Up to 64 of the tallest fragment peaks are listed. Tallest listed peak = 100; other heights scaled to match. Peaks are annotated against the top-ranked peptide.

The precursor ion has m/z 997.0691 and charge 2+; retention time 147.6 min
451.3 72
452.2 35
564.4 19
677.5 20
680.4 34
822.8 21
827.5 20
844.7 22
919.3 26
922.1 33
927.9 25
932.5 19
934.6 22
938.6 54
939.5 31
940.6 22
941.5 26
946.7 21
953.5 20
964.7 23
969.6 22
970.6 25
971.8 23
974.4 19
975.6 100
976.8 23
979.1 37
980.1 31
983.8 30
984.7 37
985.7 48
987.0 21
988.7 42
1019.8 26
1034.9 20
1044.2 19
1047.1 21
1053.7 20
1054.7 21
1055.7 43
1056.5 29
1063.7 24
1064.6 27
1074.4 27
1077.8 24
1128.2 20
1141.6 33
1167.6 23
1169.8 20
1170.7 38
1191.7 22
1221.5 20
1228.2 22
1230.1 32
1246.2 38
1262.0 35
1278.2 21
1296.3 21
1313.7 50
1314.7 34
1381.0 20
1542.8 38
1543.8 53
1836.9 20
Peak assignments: 451.3 -> y1+, 564.4 -> y2+, 677.5 -> y3+, 938.6 -> y5+, 1053.7 -> y6+, 1313.7 -> y8+, 680.4 -> b3+, 827.5 -> b4+, 940.6 -> b5+, 1542.8 -> b10+, 939.5 -> y5+ M+1, 1314.7 -> y8+ M+1
What it could be: {"(+304.21)-FIDFIDTC(+57.02)LIK(+304.21)": "99%"}
PTMs: a TMTpro tag on the N-terminus, carbamidomethylation on C8 and a TMTpro tag on K11; Formula: C81[13C]14H151N15[15N]4O24S; Theoretical neutral mass: 1992.1251 Da; Bonds covered: 7 of 10; Measured neutral mass: 1992.124 Da

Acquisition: Derived from Homo sapiens. Recorded for this sample: strain: HEK293A; material: cells; extract: streptavidin pulldown of biotinylated proteins; multiplexed conditions: Galphaq(Q209L)-TurboID, Galphaq(wild type)-TurboID, TurboID-CaaX control. Cleaved with trypsin. How were the spectra acquired? On Orbitrap Fusion, using CID. Fragments were measured at unit resolution, so match them within 0.5 m/z.